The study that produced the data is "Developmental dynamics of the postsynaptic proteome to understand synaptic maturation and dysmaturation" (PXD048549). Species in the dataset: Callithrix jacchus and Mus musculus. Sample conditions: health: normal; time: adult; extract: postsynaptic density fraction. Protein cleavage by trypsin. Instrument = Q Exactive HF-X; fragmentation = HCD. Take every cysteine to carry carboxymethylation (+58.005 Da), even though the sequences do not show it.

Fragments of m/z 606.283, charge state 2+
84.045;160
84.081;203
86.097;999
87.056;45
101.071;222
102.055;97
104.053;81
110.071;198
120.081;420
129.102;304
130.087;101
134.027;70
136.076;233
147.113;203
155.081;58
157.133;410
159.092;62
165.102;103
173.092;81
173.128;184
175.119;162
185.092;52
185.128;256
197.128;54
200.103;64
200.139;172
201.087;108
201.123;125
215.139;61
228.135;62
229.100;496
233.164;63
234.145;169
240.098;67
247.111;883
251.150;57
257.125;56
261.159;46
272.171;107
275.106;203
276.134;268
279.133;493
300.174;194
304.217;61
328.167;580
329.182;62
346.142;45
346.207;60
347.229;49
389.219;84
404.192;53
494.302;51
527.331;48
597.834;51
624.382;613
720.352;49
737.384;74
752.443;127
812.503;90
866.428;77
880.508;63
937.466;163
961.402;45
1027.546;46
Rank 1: CLAEQDFISK
Conf.: 0.95
Not ruled out: none found
Bond coverage: 7 of 9
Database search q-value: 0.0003
Precursor neutral mass: 1210.551 Da
Cleavage: one end was not made by the enzyme
Order not fixed by the main ion series: C1-L2, Q5-D6
Ions assigned: 86.097: Imm-L/I; 247.111: a2; 120.081: Imm-F; 129.102: y1-H2O; 101.071: Imm-Q; 147.113: y1; 275.106: b2; 84.081: Imm-K-NH3; 234.145: y2; 937.466: y8; 84.045: Imm-E-H2O; 130.087: y1-NH3; 102.055: Imm-E; 866.428: y7; 737.384: y6; 134.027: a1; 494.302: y4; 347.229: y3; 720.352: y6-NH3; 961.402: b8-NH3; 346.142: b3